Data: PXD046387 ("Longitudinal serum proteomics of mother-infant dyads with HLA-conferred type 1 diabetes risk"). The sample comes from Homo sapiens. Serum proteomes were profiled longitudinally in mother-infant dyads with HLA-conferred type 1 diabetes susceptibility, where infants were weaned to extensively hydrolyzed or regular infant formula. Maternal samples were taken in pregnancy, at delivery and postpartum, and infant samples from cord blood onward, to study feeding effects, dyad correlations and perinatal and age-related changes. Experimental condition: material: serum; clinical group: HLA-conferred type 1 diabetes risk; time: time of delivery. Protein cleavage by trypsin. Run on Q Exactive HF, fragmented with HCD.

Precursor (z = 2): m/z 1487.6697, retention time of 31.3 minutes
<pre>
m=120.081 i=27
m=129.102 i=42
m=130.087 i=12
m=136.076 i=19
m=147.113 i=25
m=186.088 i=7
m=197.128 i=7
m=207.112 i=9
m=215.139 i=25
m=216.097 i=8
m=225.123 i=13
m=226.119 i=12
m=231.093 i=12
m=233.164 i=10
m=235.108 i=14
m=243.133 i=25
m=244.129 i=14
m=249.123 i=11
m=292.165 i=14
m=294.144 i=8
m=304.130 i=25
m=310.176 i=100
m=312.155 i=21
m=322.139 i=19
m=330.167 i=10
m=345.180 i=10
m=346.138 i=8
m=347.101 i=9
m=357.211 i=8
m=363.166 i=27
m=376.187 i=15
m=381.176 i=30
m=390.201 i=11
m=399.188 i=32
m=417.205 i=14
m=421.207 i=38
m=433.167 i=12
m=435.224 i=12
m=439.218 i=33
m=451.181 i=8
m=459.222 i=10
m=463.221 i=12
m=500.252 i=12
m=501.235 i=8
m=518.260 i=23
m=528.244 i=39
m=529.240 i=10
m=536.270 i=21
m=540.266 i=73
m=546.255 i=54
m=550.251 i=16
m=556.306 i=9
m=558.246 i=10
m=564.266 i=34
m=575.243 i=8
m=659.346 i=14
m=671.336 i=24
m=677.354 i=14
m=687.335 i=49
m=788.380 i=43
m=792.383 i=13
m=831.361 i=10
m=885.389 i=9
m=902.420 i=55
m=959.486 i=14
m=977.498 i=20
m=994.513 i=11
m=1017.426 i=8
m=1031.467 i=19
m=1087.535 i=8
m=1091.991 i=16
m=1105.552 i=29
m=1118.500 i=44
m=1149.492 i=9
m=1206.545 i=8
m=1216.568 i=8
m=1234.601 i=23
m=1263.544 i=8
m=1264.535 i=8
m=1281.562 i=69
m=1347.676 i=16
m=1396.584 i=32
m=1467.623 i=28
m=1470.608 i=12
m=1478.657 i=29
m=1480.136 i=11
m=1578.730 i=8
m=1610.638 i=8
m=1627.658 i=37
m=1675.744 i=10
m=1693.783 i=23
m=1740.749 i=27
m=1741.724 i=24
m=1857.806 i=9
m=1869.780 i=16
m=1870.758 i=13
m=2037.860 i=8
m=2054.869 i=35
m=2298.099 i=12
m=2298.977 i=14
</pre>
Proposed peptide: ELSSFIDKGQELC[Carbamidomethyl]ADYSENTFTEYK
Est. probability: 99%
Molecular formula: C130H192N30O48S
Calculated mass: 2973.3226 Da
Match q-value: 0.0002
Species: Homo sapiens
Residues the ladder does not order: E1-L2
Explained peaks: {"120.081": "immonium F", "129.102": "y1-H2O", "130.087": "y1-NH3", "136.076": "immonium Y", "147.113": "y1", "186.088": "internal GQ", "207.112": "internal SF-CO", "215.139": "a2", "216.097": "internal NT", "225.123": "b2-H2O", "235.108": "internal SF", "243.133": "b2", "244.129": "internal DK", "249.123": "internal TF", "292.165": "y2-H2O", "304.130": "internal SSF-H2O", "310.176": "y2", "312.155": "b3-H2O", "322.139": "internal SSF", "330.167": "b3", "347.101": "internal C[Carbamidomethyl]AD", "357.211": "internal IDK", "363.166": "internal NTF", "376.187": "internal FID", "399.188": "b4-H2O", "417.205": "b4", "421.207": "y3-H2O", "435.224": "internal LSSF", "439.218": "y3", "463.221": "internal SFID", "536.270": "a5", "540.266": "y4", "546.255": "b5-H2O", "564.266": "b5", "659.346": "b6-H2O", "677.354": "b6", "687.335": "y5", "788.380": "y6", "792.383": "b7", "885.389": "y7-NH3", "902.420": "y7", "959.486": "b9-H2O", "977.498": "b9", "1031.467": "y8", "1087.535": "b10-H2O", "1091.991": "y18 2+", "1105.552": "b10", "1118.500": "y9", "1149.492": "y19 2+", "1216.568": "b11-H2O", "1234.601": "b11", "1263.544": "y10-H2O", "1264.535": "y10-NH3", "1281.562": "y10", "1347.676": "b12", "1396.584": "y11", "1467.623": "y12", "1478.657": "prec-H2O 2+", "1578.730": "b14", "1610.638": "y13-NH3", "1627.658": "y13", "1675.744": "b15-H2O", "1693.783": "b15", "1740.749": "y14", "1869.780": "y15", "2037.860": "y17-NH3", "2054.869": "y17"}